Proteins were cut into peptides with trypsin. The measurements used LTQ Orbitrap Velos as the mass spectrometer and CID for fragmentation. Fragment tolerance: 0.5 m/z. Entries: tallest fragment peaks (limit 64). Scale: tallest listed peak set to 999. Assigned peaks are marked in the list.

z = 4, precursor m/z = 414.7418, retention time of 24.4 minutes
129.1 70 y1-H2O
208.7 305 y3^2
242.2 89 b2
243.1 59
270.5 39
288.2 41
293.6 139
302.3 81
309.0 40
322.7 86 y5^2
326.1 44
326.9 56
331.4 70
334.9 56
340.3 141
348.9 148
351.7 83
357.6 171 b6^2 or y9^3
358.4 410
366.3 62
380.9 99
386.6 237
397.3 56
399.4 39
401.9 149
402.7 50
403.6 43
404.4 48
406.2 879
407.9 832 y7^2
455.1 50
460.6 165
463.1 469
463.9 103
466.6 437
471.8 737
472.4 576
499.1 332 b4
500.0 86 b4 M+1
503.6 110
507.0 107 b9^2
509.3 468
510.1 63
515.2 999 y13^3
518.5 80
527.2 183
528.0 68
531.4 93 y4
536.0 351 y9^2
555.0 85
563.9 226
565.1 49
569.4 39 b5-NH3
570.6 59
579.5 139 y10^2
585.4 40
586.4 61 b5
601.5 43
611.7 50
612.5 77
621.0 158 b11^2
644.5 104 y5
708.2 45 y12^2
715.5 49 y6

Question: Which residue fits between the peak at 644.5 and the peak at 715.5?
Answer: The peaks are 71.0 apart, matching alanine (A) with residue mass 71.0.

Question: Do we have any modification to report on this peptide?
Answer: None to report.

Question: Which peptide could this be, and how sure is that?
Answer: LKQESQQVALDLRK [99%]

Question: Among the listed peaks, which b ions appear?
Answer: b2, b4, b5, b9 and b11.